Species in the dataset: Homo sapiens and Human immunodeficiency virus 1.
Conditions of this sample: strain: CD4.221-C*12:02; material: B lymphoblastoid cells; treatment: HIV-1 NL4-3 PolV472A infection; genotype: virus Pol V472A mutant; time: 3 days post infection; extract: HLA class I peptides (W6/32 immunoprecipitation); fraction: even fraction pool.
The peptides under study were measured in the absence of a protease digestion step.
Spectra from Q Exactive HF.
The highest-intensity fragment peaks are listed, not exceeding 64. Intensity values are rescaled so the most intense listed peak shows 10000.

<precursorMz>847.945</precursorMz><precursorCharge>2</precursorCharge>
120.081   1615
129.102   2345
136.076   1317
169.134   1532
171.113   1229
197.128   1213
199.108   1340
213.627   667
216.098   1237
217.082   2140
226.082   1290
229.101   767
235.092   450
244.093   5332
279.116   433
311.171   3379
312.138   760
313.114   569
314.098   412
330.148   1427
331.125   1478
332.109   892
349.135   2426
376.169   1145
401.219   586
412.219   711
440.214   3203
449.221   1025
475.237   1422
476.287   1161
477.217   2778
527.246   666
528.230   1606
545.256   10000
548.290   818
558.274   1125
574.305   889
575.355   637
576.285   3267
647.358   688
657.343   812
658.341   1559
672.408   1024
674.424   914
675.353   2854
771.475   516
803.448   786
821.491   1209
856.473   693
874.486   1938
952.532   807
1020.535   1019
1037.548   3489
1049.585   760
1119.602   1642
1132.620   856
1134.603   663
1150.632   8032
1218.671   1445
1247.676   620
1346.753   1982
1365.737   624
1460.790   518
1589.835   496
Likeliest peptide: TPMFVVKAYLPVNES
Confidence: 99%
Other contenders: none
Modifications: none
Intensity explained: 88%
Bond coverage: 13 of 14
Explained peaks: [(120.08, "immonium F"), (136.08, "immonium Y"), (169.13, "PV-CO internal"), (171.11, "a2"), (197.13, "PV internal"), (199.11, "b2"), (216.10, "NE-CO internal"), (217.08, "y2-H2O"), (226.08, "NE-H2O internal"), (229.10, "PM internal"), (235.09, "y2"), (244.09, "NE internal"), (279.12, "MF internal"), (311.17, "PVN internal"), (312.14, "b3-H2O"), (330.15, "b3"), (331.13, "y3-H2O"), (332.11, "y3-NH3"), (349.14, "y3"), (376.17, "PMF internal"), (440.21, "PVNE internal"), (449.22, "a4"), (475.24, "PMFV internal"), (476.29, "KAYL internal"), (477.22, "b4"), (527.25, "y5-H2O"), (528.23, "y5-NH3"), (545.26, "y5"), (548.29, "a5"), (558.27, "b5-H2O"), (574.31, "PMFVV internal"), (576.29, "b5"), (647.36, "a6"), (657.34, "b6-H2O"), (658.34, "y6"), (675.35, "b6"), (803.45, "b7"), (856.47, "b8-H2O"), (874.49, "b8"), (1020.54, "y9"), (1037.55, "b9"), (1119.60, "y10"), (1132.62, "b10-H2O"), (1150.63, "b10"), (1218.67, "y11"), (1247.68, "b11"), (1346.75, "b12"), (1365.74, "y12"), (1460.79, "b13"), (1589.84, "b14")]